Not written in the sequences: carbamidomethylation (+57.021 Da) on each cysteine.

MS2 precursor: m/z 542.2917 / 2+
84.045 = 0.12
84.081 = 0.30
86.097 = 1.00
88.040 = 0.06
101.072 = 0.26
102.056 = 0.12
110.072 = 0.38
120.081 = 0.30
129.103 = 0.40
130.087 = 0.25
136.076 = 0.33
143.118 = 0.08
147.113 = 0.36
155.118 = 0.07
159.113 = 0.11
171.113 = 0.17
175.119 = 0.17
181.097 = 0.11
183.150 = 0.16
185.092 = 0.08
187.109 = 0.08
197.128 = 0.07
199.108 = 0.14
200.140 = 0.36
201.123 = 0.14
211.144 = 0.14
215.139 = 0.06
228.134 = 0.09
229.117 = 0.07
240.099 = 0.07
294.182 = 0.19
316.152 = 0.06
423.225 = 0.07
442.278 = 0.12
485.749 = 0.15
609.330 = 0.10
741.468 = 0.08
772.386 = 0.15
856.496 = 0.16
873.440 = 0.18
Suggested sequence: LPTYSVEFK
P(correct): 0.99
Modified residues: none; Elemental formula: C52H78N10O15; Error: +3.7 ppm; Bond coverage: 7 of 8; Source protein: THUMP domain-containing protein (thum-1, O61900); Protein positions: 190-198; Protein's organism: Caenorhabditis elegans; Observed mass: 1082.569 Da; Order taken from the database: S5-V6
Annotated peaks:
147.113,y1
294.182,y2
423.225,y3
609.330,y5
772.386,y6
873.440,y7
485.749,y8++
211.144,b2
129.103,y1-H2O
130.087,y1-NH3
183.150,a2
159.113,int. SV-CO
171.113,int. PT-CO
181.097,int. PT-H2O
187.109,int. SV
199.108,int. PT
201.123,int. VE-CO
229.117,int. VE
316.152,int. SVE
84.045,immonium E-H2O
84.081,immonium K-NH3
86.097,immonium L/I
102.056,immonium E
120.081,immonium F
136.076,immonium Y

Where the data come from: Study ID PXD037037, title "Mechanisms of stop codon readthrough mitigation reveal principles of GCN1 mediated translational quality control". Species listed for the study: Caenorhabditis elegans and Homo sapiens. Protease: trypsin. Spectra were acquired by HCD fragmentation; the instrument was Q Exactive HF.